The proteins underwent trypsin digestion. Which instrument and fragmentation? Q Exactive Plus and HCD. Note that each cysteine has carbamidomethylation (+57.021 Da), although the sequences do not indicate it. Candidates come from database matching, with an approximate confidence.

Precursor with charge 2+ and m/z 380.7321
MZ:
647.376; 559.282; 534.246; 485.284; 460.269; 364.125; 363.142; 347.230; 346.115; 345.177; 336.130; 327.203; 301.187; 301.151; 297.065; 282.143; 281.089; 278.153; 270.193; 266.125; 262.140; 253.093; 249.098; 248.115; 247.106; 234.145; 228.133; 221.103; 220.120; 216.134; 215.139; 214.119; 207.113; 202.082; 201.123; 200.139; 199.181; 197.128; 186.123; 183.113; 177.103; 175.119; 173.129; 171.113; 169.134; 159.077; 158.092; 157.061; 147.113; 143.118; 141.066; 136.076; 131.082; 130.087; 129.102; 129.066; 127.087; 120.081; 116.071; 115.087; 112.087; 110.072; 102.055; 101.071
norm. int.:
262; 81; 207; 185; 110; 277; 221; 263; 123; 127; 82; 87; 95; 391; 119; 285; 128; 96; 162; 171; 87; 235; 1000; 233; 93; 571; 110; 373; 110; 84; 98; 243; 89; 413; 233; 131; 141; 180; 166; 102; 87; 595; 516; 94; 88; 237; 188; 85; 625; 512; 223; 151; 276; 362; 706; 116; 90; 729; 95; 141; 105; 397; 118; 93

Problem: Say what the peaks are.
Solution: 147.113 is y1 +K, 234.145 is y2 +S, 347.230 is y3 +I, 647.376 is y6 +SNV, 201.123 is b2 +LS, 129.102 is y1-H2O, 130.087 is y1-NH3, 216.134 is y2-H2O, 215.139 is y4-NH3 2+, 183.113 is b2-H2O, 173.129 is a2, 301.151 is int. SNV, 327.203 is int. NVI

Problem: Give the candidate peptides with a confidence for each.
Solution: LSNVISK
Match confidence: 0.95
Other candidates: -